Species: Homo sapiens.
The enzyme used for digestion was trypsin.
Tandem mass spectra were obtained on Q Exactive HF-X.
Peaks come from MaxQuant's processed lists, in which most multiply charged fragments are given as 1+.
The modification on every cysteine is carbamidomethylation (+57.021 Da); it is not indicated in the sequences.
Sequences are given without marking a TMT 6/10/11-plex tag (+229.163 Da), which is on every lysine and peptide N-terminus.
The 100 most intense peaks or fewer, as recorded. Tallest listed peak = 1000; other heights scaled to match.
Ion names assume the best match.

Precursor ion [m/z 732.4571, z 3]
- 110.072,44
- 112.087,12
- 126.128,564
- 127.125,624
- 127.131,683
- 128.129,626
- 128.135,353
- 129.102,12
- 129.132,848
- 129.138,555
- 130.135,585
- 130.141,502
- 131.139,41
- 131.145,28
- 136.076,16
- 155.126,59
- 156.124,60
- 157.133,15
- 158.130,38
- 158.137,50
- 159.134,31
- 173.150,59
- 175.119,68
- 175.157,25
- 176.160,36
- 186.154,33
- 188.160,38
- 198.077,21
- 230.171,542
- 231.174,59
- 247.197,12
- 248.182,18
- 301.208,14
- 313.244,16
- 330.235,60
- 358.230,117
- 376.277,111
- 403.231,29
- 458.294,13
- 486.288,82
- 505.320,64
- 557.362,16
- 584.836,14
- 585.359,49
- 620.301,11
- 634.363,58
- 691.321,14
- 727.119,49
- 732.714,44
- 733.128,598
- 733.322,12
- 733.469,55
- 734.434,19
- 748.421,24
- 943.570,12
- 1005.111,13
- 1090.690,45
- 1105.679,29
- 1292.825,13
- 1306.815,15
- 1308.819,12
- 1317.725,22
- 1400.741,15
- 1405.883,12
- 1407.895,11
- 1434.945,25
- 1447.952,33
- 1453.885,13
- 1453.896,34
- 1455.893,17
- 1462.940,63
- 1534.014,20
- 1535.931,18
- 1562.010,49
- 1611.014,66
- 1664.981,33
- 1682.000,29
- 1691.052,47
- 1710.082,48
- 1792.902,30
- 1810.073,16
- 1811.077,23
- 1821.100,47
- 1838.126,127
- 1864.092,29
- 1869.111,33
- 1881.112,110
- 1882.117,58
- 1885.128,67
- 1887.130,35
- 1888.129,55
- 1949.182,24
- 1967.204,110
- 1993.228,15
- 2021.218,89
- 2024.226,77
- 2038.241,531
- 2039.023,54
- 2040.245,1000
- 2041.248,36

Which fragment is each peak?
376.277: y1 +K, 505.320: y2 +E, 634.363: y3 +E, 1090.690: y5 +KV, 1447.952: y6 +K, 1611.014: y7 +Y, 1710.082: y8 +V, 1838.126: y9 +Q, 358.230: b1 +Q, 486.288: b2 +Q, 585.359: b3 +V, 748.421: b4 +Y, 1105.679: b5 +K, 1462.940: b6 +K, 1562.010: b7 +V, 1691.052: b8 +E, 1821.100: y9-NH3, 330.235: a1, 458.294: a2, 557.362: a3, 1434.945: a6, 1534.014: a7, 136.076: imm. Y, 230.171: intact tag, 126.128: reporter ion, 127.125: reporter ion, 127.131: reporter ion, 128.129: reporter ion, 128.135: reporter ion, 129.132: reporter ion, 129.138: reporter ion, 130.135: reporter ion, 130.141: reporter ion, 131.139: reporter ion, 131.145: reporter ion, 231.174: intact tag isotope

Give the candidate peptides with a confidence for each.
QQVYKKVEEK - 99%

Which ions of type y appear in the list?
y1, y2, y3, y5, y6, y7, y8 and y9.

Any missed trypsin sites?
Cleavage did not occur after K5 and K6; the total is 2.